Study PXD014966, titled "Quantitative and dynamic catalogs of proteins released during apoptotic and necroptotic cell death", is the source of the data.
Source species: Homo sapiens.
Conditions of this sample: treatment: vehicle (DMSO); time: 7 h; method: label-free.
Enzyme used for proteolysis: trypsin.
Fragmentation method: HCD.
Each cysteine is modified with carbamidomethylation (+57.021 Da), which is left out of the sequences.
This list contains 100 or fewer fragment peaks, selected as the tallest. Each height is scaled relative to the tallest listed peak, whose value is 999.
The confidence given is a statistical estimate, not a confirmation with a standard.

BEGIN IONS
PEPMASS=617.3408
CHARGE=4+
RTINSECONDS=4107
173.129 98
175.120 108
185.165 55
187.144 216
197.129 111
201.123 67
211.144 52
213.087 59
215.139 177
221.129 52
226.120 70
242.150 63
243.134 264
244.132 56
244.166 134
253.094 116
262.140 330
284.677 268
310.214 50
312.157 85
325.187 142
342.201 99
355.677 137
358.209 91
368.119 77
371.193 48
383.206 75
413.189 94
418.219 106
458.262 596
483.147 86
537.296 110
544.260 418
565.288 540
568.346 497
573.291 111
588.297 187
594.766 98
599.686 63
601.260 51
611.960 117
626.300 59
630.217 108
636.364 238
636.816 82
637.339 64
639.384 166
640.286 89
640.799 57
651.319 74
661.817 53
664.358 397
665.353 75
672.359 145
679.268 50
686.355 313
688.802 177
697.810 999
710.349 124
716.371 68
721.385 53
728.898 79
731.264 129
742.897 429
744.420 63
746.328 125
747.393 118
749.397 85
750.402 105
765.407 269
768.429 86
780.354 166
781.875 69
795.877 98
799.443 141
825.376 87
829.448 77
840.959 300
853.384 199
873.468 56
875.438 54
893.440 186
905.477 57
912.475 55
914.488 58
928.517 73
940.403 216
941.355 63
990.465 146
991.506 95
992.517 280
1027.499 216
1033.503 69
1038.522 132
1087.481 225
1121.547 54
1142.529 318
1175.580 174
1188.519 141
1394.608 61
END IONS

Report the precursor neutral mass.
2465.334 Da, found by subtracting 1.00728 from the m/z and multiplying the difference by 4.

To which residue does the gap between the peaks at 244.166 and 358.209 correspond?
The peaks are 114.043 apart, matching asparagine (N) with residue mass 114.043.

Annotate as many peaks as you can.
mz,ion
244.166,y2
358.209,y3
568.346,y5
284.677,y5++
639.384,y6
768.429,y7
342.201,b6++
1038.522,b9
1175.580,b10
588.297,b10++
636.816,b11++
686.355,b12++
742.897,b13++
799.443,b14++
914.488,b16++
840.959,b15-H2O++
905.477,b16-H2O++
310.214,int PVL
325.187,int PLN

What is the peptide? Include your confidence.
NELRVAPEEHPVLLTEAPLNPK 99%

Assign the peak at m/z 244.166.
The identity of the m/z 244.166 peak is y2: the last 2 residues (PK), charge 1+.

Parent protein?
Actin, cytoplasmic 2 (ACTG1, P63261), residues 92 to 113; number of other genes with the same peptide: 1.

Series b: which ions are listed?
b6, b9, b10, b11, b12, b13, b14 and b16.

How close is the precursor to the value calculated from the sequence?
The error is +2.5 ppm, given a calculated m/z of 617.3392.